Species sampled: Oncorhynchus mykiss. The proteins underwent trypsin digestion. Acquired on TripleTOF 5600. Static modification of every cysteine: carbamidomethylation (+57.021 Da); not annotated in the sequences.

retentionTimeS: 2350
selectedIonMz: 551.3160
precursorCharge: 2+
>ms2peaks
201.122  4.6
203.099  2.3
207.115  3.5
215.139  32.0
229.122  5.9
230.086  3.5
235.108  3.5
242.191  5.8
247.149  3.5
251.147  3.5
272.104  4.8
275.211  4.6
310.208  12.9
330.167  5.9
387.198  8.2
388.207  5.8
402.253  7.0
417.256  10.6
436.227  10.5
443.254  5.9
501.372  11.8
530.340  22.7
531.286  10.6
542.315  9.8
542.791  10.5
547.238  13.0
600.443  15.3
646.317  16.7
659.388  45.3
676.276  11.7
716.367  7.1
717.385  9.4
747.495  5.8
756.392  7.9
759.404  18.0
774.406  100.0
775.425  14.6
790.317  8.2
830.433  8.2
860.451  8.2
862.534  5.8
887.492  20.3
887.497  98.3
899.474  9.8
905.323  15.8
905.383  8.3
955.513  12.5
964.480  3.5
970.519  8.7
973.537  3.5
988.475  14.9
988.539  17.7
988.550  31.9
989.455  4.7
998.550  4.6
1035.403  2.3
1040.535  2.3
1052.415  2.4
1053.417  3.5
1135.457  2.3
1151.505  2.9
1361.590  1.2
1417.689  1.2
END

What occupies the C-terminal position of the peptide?
Lysine, symbol K.

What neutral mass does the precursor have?
1100.617 Da, calculated as (m/z − 1.00728) × 2.

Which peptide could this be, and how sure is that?
LTLDELNRK - secure, 99%

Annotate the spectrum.
| m/z | ion |
|---|---|
| 417.26 | y3 +NRK |
| 530.34 | y4 +L |
| 659.39 | y5 +E |
| 774.41 | y6 +D |
| 887.49 | y7 +L |
| 988.54 | y8 +T |
| 215.14 | b2 +LT |
| 443.25 | b4 +LD |
| 955.51 | b8 |
| 756.39 | y6-H2O |
| 970.52 | y8-H2O |
| 310.21 | b3-H2O |
| 542.32 | parent-H2O 2+ |
| 330.17 | int. TLD |

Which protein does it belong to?
Sodium/potassium-transporting ATPase subunit alpha-1 (GSONMT00000244001, A0A060XBB8), residues 48 to 56 (shared; other genes: 7).

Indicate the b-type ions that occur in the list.
b2, b4 and b8.

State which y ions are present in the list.
y3, y4, y5, y6, y7 and y8.

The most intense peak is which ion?
That peak, m/z 774.406, is y6: the last 6 residues (DELNRK), charge 1+.